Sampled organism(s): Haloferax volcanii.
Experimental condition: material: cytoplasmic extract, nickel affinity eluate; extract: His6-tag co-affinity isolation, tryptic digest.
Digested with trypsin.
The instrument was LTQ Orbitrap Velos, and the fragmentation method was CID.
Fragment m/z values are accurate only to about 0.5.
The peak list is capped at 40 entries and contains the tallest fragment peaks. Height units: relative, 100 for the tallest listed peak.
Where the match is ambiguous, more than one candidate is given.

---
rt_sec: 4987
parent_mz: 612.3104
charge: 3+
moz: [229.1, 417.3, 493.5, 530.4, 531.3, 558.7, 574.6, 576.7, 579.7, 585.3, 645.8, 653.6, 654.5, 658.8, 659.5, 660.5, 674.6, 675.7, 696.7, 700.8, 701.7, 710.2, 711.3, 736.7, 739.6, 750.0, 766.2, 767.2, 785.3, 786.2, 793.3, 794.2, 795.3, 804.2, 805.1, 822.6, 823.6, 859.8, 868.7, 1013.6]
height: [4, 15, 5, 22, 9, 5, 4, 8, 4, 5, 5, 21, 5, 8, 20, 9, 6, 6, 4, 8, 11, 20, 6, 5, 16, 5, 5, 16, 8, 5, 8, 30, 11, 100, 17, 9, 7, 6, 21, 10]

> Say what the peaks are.
- 417.3: y3+ +IER
- 530.4: y4+ +I
- 659.5: y5+ +E
- 822.6: y6+ +Y
- 739.6: y12++
- 804.2: y13++ +E
- 868.7: y14++ +E
- 229.1: b2+ +VE
- 1013.6: b9+
- 653.6: b11++ +YE
- 710.2: b12++ +I
- 531.3: y4+ iso1
- 660.5: y5+ iso1

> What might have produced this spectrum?
VEEEVREAAYEIIER, probability 99%